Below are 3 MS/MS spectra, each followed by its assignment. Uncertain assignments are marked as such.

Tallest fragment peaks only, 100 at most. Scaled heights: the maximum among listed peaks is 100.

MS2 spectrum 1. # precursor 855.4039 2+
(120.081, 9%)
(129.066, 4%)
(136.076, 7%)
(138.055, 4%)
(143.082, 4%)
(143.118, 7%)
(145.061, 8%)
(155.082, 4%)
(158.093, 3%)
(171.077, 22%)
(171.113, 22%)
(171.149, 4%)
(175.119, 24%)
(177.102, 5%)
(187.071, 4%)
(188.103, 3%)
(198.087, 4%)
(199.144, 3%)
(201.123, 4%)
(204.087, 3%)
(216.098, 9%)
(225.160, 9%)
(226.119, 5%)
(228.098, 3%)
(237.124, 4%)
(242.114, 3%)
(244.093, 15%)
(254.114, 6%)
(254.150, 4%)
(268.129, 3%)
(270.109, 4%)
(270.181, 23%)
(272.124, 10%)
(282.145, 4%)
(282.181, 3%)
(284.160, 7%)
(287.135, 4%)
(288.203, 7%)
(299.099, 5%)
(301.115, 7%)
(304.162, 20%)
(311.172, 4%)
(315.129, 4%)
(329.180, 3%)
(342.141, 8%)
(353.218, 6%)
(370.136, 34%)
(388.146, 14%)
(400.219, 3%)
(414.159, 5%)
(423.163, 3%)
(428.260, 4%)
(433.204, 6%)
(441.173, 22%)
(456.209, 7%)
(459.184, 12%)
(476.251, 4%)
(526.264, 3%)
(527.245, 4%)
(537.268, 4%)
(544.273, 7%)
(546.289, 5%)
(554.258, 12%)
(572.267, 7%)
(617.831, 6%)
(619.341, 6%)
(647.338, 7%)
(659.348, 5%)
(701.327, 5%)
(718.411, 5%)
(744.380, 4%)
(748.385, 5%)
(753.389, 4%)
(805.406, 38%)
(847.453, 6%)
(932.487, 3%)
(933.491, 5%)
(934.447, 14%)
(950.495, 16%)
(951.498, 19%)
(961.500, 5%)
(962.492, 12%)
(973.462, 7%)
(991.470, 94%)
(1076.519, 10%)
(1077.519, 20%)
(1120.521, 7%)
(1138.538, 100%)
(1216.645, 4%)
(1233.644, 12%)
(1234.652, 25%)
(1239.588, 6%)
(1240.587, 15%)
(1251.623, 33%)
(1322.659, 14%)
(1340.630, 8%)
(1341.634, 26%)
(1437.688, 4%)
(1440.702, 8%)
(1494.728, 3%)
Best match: SGAGDALFGEGTTLEER (0.99)
Mods: none | Elemental formula: C71H112N20O29 | Precursor error: +1.7 ppm | Bonds covered: 15 of 16
Fragment ions: {"120.08": "imm(F)", "129.07": "internal GA", "145.06": "b2+", "158.09": "y1-NH3+", "175.12": "y1+", "187.07": "internal DA", "188.10": "a3+", "198.09": "b3-H2O+", "216.10": "b3+", "244.09": "internal AGD", "287.14": "y2-NH3+", "301.12": "internal GAGD", "304.16": "y2+", "315.13": "internal AGDA", "370.14": "b5-H2O+", "388.15": "b5+", "433.20": "y3+", "441.17": "b6-H2O+", "459.18": "b6+", "544.27": "a7+", "546.29": "y4+", "554.26": "b7-H2O+", "572.27": "b7+", "647.34": "y5+", "701.33": "b8-H2O+", "748.39": "y6+", "805.41": "y7+", "934.45": "y8+", "973.46": "y9-H2O+", "991.47": "y9+", "1120.52": "y10-H2O+", "1138.54": "y10+", "1251.62": "y11+", "1322.66": "y12+", "1437.69": "y13+"}

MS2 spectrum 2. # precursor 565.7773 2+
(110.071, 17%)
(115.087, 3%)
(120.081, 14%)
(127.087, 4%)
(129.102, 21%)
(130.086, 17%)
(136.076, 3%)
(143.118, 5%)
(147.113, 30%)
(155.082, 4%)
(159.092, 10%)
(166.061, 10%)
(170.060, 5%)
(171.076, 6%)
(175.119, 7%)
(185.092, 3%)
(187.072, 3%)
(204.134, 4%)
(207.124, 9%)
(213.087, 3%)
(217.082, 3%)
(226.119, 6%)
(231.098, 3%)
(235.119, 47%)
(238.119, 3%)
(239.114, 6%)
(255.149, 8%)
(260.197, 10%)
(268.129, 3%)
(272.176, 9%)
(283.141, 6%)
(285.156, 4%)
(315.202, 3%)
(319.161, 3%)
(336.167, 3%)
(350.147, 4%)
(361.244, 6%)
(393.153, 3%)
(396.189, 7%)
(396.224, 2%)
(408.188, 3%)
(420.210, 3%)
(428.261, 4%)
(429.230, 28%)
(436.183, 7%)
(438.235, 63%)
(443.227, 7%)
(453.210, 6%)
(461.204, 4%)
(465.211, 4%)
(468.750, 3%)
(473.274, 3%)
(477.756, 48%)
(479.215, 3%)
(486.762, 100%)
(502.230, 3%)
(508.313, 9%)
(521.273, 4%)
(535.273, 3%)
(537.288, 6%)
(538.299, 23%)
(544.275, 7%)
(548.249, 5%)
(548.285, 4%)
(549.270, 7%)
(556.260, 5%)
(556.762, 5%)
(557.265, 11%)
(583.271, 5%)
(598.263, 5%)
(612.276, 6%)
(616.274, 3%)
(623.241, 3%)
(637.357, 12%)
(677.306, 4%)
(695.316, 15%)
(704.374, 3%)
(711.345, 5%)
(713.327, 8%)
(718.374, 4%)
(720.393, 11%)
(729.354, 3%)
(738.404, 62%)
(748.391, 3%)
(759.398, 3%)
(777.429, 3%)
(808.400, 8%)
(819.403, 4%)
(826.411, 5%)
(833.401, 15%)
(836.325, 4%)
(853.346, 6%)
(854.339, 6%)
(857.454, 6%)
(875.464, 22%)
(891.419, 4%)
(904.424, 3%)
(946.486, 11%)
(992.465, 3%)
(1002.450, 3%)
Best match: (carb)-DPHTEFTLK (0.80); or something else (0.20)
Fragment ions: {"110.07": "imm(H)", "120.08": "imm(F)", "129.10": "y1-H2O+", "130.09": "y1-NH3+", "147.11": "y1+", "207.12": "internal PH-CO", "213.09": "internal TE-H2O", "231.10": "internal TE", "235.12": "internal PH", "239.11": "internal HT", "260.20": "y2+", "336.17": "internal PHT", "361.24": "y3+", "393.15": "b3+", "429.23": "y7-H2O++", "436.18": "b7++", "438.24": "y7++", "465.21": "internal PHTE", "477.76": "y8-H2O++", "479.22": "internal TEFT", "486.76": "y8++", "508.31": "y4+", "557.27": "precursor-NH3++", "612.28": "internal PHTEF", "623.24": "b5+", "637.36": "y5+", "713.33": "internal PHTEFT", "720.39": "y6-H2O+", "738.40": "y6+", "853.35": "b7-H2O+", "857.45": "y7-H2O+", "875.46": "y7+"}

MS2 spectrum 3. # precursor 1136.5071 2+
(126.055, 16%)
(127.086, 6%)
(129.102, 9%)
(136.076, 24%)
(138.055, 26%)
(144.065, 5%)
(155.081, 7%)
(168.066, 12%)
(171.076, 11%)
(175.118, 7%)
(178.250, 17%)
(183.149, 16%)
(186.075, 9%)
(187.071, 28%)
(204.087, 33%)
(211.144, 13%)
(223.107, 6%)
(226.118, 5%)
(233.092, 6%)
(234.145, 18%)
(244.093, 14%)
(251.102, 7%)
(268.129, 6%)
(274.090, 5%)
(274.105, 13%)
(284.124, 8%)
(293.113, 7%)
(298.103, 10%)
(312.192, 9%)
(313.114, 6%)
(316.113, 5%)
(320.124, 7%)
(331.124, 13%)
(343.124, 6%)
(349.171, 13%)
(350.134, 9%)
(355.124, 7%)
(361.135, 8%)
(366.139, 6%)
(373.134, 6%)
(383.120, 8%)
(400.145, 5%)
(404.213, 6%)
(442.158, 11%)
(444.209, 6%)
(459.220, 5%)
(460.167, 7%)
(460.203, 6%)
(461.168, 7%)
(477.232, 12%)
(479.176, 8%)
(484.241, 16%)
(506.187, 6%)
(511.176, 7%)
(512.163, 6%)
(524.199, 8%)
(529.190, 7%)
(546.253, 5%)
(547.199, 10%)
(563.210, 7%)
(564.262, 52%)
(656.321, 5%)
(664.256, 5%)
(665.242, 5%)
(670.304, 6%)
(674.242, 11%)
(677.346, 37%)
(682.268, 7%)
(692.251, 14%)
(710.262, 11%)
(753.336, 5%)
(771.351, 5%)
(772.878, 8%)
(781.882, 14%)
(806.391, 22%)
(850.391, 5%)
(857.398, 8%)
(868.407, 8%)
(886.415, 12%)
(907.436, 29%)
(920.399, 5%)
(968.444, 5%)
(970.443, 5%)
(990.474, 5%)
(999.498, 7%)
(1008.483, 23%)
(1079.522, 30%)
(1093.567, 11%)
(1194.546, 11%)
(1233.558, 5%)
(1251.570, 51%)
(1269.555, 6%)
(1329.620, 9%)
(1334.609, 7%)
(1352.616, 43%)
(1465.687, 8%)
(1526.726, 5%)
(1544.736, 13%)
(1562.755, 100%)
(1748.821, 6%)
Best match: YSSGEGEPLTGDATTELSQDSK (0.99)
Mods: none | Elemental formula: C93H146N24O42 | Precursor error: -1.3 ppm | Bonds covered: 15 of 21
Fragment ions: {"129.10": "y1-H2O+", "136.08": "imm(Y)", "183.15": "internal PL-CO", "187.07": "internal GE", "211.14": "internal PL", "223.11": "a2+", "233.09": "b2-H2O+", "234.15": "y2+", "244.09": "internal QD", "251.10": "b2+", "274.11": "internal SGE", "284.12": "internal GEP", "298.10": "internal EGE-H2O", "312.19": "internal PLT", "313.11": "internal SQD-H2O", "316.11": "internal EGE", "320.12": "b3-H2O+", "331.12": "internal SQD", "349.17": "y3+", "361.14": "internal SSGE", "373.13": "internal GEGE", "444.21": "internal LSQD", "459.22": "y4-H2O+", "460.20": "y4-NH3+", "477.23": "y4+", "484.24": "internal PLTGD", "506.19": "b5-H2O+", "524.20": "b5+", "546.25": "y5-H2O+", "563.21": "b6-H2O+", "564.26": "y5+", "677.35": "y6+", "682.27": "a7+", "692.25": "b7-H2O+", "710.26": "b7+", "772.88": "y15-H2O++", "781.88": "y15++", "806.39": "y7+", "907.44": "y8+", "920.40": "b9+", "990.47": "y9-H2O+", "1008.48": "y9+", "1079.52": "y10+", "1194.55": "y11+", "1233.56": "y12-H2O+", "1251.57": "y12+", "1334.61": "y13-H2O+", "1352.62": "y13+", "1544.74": "y15-H2O+", "1562.76": "y15+", "1748.82": "y17+"}

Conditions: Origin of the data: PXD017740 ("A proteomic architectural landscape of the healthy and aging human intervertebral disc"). The sample analysed here came from Homo sapiens. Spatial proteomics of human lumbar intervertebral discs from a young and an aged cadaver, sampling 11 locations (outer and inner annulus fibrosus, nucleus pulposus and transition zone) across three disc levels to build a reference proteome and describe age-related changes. Experimental condition: material: intervertebral disc; extract: 4M guanidine hydrochloride extract, tryptic peptides; fraction: high pH reversed-phase fraction 2. The protease here was trypsin. Note that the data were acquired on Orbitrap Fusion Lumos with HCD fragmentation.